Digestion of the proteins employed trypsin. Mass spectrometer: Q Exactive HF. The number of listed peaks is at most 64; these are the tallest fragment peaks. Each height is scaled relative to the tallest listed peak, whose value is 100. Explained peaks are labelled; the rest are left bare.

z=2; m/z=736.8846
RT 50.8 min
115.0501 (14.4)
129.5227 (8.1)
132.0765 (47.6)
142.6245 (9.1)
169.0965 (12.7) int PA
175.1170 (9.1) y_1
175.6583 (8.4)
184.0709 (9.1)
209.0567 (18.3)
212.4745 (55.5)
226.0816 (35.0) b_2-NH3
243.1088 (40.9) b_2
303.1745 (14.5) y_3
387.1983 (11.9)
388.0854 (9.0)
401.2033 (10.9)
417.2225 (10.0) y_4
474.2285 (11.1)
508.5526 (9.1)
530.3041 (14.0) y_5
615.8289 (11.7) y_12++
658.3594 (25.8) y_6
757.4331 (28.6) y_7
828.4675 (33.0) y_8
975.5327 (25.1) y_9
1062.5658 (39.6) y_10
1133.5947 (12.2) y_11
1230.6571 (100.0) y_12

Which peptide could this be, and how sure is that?
1) NQPASFAVQLNGAR | almost certain